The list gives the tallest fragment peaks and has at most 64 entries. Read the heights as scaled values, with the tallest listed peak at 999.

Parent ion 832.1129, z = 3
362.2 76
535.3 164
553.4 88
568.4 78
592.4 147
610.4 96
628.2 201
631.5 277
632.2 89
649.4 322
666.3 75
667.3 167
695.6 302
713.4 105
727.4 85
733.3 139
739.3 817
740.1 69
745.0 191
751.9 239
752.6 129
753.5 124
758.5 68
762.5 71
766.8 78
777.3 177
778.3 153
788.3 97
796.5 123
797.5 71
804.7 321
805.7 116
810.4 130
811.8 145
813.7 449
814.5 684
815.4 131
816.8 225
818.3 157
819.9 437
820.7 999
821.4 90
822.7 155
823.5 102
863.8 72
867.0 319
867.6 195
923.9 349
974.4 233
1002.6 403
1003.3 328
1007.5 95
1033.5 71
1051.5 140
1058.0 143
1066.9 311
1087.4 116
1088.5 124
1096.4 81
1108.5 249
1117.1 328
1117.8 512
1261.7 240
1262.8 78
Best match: FNTQGTITEIKPLGAGLINDTYK
Estimated confidence: near certain, 99%
PTMs: none
Precursor mass error: +2.1 ppm
Intensity explained: 31%
Bond coverage: 11 of 22
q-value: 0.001
Annotated peaks:
- y12²⁺ or b6-H2O, 631.5
- b6, 649.4
- b12²⁺, 666.3
- y13²⁺, 695.6
- b13-H2O²⁺, 713.4
- y14²⁺, 751.9
- b7, 762.5
- y15²⁺, 816.8
- y16²⁺, 867.0
- y17²⁺, 923.9
- y18²⁺ or b9-H2O, 974.4
- y19²⁺, 1002.6
- y10, 1051.5
- y20²⁺, 1066.9
- b10-NH3, 1088.5
- y21²⁺, 1117.1
- y12, 1261.7
- y12 M+1, 1262.8

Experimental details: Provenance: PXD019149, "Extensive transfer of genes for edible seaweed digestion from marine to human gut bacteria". organism=Bacteroides thetaiotaomicron. Recorded for this sample: strain: 3731. Peptides were produced with trypsin as the protease. Instrument used: LTQ Orbitrap Classic. Expect fragment mass errors of up to 0.5 m/z.